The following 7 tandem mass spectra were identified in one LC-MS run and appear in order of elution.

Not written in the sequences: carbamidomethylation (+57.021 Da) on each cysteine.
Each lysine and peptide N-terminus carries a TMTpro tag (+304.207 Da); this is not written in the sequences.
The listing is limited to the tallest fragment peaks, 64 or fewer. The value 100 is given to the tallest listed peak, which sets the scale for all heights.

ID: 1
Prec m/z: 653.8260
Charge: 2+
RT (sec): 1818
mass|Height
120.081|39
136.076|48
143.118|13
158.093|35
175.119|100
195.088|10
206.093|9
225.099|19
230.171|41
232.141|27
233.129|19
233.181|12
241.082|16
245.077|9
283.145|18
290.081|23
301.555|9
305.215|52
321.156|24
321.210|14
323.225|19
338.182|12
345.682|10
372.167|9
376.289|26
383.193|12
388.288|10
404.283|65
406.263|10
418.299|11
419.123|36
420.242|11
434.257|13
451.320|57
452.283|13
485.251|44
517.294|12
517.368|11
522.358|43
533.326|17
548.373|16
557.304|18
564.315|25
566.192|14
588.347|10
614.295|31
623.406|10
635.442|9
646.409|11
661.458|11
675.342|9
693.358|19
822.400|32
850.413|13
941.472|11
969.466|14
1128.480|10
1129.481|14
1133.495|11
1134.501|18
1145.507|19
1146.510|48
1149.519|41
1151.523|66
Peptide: VCEEFYR
Confidence: 0.99
Modifications: only the fixed ones
Intensity explained: 44%
From protein: Phosphodiesterase (Pde7b, A0A8I6AIQ8)
Taxon: Rattus norvegicus
Ion assignments: 120.081 [imm(F)], 136.076 [imm(Y)], 158.093 [y1-NH3], 175.119 [y1], 305.215 [intact tag], 321.156 [y2-NH3], 338.182 [y2], 376.289 [a1], 404.283 [b1], 419.123 [internal CEE], 485.251 [y3], 564.315 [b2], 566.192 [internal CEEF], 614.295 [y4], 675.342 [b3-H2O], 693.358 [b3], 822.400 [b4], 941.472 [a5], 969.466 [b5]

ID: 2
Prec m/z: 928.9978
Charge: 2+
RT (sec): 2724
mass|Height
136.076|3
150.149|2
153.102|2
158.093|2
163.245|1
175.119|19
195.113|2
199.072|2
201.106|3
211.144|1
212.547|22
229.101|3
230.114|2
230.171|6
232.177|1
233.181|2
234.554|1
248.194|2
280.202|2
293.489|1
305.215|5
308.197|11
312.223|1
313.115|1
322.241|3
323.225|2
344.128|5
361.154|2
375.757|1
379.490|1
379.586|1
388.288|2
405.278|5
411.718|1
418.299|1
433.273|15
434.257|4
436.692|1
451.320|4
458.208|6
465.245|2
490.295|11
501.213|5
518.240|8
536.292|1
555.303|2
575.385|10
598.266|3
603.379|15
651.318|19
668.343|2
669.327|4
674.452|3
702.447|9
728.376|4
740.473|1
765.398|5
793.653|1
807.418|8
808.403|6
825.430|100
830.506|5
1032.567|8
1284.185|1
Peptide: QGIVQSDPPIPMDR
Confidence: 0.99
Modifications: only the fixed ones
Intensity explained: 73%
Ion assignments: 158.093 [y1-NH3], 175.119 [y1], 195.113 [internal PP], 201.106 [internal PM-CO], 211.144 [internal PI], 229.101 [internal PM], 305.215 [intact tag], 308.197 [internal PPI], 344.128 [internal PMD], 405.278 [a1], 433.273 [b1], 490.295 [b2], 501.213 [y4-NH3], 518.240 [y4], 536.292 [internal PPIPM], 575.385 [a3], 603.379 [b3], 651.318 [internal PPIPMD], 674.452 [a4], 702.447 [b4], 728.376 [y6], 807.418 [y7-H2O], 808.403 [y7-NH3], 825.430 [y7], 830.506 [b5], 1032.567 [b7]

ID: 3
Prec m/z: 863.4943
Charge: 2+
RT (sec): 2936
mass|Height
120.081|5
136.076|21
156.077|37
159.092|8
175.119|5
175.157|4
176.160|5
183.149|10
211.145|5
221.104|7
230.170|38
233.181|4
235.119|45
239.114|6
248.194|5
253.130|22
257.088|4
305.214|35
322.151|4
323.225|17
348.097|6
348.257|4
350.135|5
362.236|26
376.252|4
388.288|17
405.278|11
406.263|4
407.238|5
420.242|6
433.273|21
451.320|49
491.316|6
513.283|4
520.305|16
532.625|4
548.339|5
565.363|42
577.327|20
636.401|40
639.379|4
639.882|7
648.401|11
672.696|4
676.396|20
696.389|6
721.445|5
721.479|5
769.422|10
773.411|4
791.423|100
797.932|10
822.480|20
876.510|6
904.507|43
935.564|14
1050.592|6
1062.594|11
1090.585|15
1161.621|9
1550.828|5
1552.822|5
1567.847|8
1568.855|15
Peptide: GASGVDLWANK
Confidence: 0.99
Modifications: only the fixed ones
Intensity explained: 57%
From protein: inositol-1,4-bisphosphate 1-phosphatase (Inpp1, A0ABK0LV86)
Taxon: Rattus norvegicus
Ion assignments: 159.092 [imm(W)], 305.214 [intact tag], 362.236 [b1], 405.278 [a2], 433.273 [b2], 451.320 [y1], 520.305 [b3], 548.339 [y2-NH3], 565.363 [y2], 577.327 [b4], 636.401 [y3], 648.401 [a5], 676.396 [b5], 773.411 [b6-H2O], 791.423 [b6], 822.480 [y4], 876.510 [a7], 904.507 [b7], 935.564 [y5], 1050.592 [y6], 1062.594 [a8], 1090.585 [b8], 1161.621 [b9]

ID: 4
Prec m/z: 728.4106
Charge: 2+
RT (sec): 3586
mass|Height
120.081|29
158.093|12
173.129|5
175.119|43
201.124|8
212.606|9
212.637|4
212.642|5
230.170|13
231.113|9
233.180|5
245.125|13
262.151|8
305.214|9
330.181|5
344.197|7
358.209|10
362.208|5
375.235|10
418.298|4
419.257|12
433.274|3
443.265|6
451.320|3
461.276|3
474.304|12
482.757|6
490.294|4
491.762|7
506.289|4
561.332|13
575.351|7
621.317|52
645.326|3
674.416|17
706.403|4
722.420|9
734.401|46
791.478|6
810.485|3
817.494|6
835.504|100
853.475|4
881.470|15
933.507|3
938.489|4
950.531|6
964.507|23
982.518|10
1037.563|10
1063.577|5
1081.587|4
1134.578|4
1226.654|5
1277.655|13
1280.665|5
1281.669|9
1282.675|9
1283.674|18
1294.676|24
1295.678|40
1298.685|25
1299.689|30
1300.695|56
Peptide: NSDLFTVLSR
Confidence: 0.99
Modifications: only the fixed ones
Intensity explained: 57%
Ion assignments: 120.081 [imm(F)], 158.093 [y1-NH3], 173.129 [internal TV-CO], 175.119 [y1], 201.124 [internal TV], 245.125 [y2-NH3], 262.151 [y2], 305.214 [intact tag], 344.197 [internal LFT-H2O], 358.209 [y3-NH3], 362.208 [internal LFT], 375.235 [y3], 419.257 [b1], 461.276 [internal LFTV], 474.304 [y4], 506.289 [b2], 575.351 [y5], 621.317 [b3], 706.403 [a4], 722.420 [y6], 734.401 [b4], 817.494 [y7-H2O], 835.504 [y7], 853.475 [a5], 881.470 [b5], 933.507 [y8-NH3], 950.531 [y8], 964.507 [b6-H2O], 982.518 [b6], 1037.563 [y9], 1063.577 [b7-H2O], 1081.587 [b7]

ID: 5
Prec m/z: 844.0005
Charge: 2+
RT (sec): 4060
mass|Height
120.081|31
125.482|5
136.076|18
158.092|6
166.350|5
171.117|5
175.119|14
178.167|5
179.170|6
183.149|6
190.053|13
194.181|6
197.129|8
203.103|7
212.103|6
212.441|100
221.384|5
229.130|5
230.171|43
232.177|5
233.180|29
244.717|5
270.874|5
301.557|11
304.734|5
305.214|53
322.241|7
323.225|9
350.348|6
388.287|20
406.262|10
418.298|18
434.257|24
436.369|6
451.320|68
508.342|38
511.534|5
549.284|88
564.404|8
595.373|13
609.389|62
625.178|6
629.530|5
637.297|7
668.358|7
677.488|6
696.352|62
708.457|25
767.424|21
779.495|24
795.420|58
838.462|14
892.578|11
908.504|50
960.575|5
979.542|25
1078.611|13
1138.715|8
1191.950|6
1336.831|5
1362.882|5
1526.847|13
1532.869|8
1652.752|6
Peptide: EDFVLAVTGK
Confidence: 0.99
Modifications: only the fixed ones
Intensity explained: 58%
From protein: Nuclear factor 1 (Nfic, A0A8I5Y8C6)
Taxon: Rattus norvegicus
Ion assignments: 120.081 [imm(F)], 305.214 [intact tag], 406.262 [a1], 434.257 [b1], 451.320 [y1], 508.342 [y2], 549.284 [b2], 609.389 [y3], 668.358 [a3], 696.352 [b3], 708.457 [y4], 767.424 [a4], 779.495 [y5], 795.420 [b4], 892.578 [y6], 908.504 [b5], 979.542 [b6], 1078.611 [b7], 1138.715 [y8]

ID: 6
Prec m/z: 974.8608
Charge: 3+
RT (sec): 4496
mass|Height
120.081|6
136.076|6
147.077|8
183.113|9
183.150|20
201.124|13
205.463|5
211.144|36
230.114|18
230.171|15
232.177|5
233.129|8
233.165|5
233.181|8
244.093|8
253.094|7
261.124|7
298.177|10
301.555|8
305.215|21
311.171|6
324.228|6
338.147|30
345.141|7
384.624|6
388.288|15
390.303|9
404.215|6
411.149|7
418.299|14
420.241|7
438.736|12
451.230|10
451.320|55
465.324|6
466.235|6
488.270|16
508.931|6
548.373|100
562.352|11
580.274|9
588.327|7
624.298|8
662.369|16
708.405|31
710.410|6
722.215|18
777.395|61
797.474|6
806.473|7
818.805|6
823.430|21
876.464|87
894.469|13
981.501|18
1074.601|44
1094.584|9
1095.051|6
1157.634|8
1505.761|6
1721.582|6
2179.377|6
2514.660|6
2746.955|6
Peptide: IEDDVVVTQDSPLILSADCPK
Confidence: 0.99
Modifications: only the fixed ones
Intensity explained: 68%
From protein: Xaa-Pro aminopeptidase 3 (Xpnpep3, B5DEQ3)
Taxon: Rattus norvegicus
Ion assignments: 183.113 [internal VT-H2O], 183.150 [internal PL-CO], 201.124 [internal VT], 211.144 [internal PL], 230.114 [internal TQ], 244.093 [internal QD], 298.177 [internal SPL], 305.215 [intact tag], 324.228 [internal PLI], 345.141 [internal TQD], 390.303 [a1], 418.299 [b1], 438.736 [y5-H2O²⁺], 451.320 [y1], 548.373 [y2], 662.369 [b3], 708.405 [y3], 777.395 [b4], 823.430 [y4], 876.464 [b5], 894.469 [y5], 981.501 [y6], 1074.601 [b7], 1094.584 [y7], 1157.634 [b8-H2O], 1505.761 [b11]

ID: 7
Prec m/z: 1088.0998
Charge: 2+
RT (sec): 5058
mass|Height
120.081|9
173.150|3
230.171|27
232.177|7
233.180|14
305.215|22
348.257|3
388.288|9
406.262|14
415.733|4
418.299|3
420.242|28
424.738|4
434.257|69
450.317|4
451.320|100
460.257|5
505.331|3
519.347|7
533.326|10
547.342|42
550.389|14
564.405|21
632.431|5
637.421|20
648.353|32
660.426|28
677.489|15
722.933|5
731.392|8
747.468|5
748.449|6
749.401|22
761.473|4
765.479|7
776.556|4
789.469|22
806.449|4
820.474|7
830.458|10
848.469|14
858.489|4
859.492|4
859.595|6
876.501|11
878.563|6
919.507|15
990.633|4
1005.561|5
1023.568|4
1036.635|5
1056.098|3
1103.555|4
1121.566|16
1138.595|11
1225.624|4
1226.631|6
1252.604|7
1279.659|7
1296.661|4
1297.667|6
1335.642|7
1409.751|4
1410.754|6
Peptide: DLDTVASDMM(ox)VLLK
Confidence: 0.95
Competing matches: DLDTVASDM(ox)MVLLK 0.05
Too few site-determining ions to place the modification firmly.
Modifications: oxidation on M10
Intensity explained: 45%
From protein: Retinoid-inducible serine carboxypeptidase (Scpep1, Q920A6)
Taxon: Rattus norvegicus
Ion assignments for the leading candidate: 305.215 [intact tag], 420.242 [b1], 451.320 [y1], 505.331 [a2], 533.326 [b2], 564.405 [y2], 648.353 [b3], 677.489 [y3], 731.392 [b4-H2O], 749.401 [b4], 776.556 [y4], 820.474 [a5], 830.458 [b5-H2O], 848.469 [b5], 859.595 [y5-CH4SO], 919.507 [b6], 990.633 [y6-CH4SO], 1056.098 [parent-CH4SO²⁺], 1103.555 [b8-H2O], 1121.566 [b8], 1252.604 [b9], 1335.642 [b10-CH4SO]

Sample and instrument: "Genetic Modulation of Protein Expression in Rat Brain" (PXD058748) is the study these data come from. Sample organism: Rattus norvegicus. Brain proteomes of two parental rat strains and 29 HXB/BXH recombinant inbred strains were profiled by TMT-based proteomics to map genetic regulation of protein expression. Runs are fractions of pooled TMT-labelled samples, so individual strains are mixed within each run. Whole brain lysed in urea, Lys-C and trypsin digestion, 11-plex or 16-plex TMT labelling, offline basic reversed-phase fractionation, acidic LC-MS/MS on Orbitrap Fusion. Conditions of this sample: material: whole brain. Proteolysis: trypsin. How were the spectra acquired? On Orbitrap Fusion, using HCD.